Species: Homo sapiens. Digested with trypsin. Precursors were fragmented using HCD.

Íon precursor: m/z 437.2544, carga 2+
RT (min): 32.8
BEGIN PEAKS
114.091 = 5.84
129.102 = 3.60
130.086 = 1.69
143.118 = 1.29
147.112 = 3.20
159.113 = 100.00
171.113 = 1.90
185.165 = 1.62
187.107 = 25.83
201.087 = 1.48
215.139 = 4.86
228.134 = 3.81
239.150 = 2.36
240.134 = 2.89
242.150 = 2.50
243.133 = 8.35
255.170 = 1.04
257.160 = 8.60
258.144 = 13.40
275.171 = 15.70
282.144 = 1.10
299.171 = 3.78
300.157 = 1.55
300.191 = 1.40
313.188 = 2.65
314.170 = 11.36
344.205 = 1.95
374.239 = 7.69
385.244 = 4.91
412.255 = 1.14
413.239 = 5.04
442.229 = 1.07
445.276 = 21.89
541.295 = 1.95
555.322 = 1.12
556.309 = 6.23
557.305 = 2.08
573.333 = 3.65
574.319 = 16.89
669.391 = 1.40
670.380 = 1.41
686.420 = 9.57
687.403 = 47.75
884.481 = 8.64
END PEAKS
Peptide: SVLQ[Deamidated]AVQK (moderate, 80%); or SVIQ[Deamidated]AVQK (very low, 20%)
The I/L forms fit the peaks equally well.
Precursor neutral mass: 872.494 Da
Peak assignments (best match):
  129.102 y1-18
  130.086 y1-17
  143.118 int(AV-28)
  147.112 y1
  159.113 a2
  171.113 int(AV)
  187.107 b2
  201.087 int(Q[Deamidated]A)
  215.139 int(LQ[Deamidated]-28)
  228.134 int(VQ)
  243.133 int(LQ[Deamidated])
  257.160 y2-18
  258.144 y2-17
  275.171 y2
  299.171 int(AVQ)
  300.157 int(Q[Deamidated]AV)
  300.191 b3
  314.170 int(LQ[Deamidated]A)
  344.205 y6^2
  374.239 y3
  413.239 int(VLQ[Deamidated]A)
  445.276 y4
  574.319 y5
  670.380 y6-17
  687.403 y6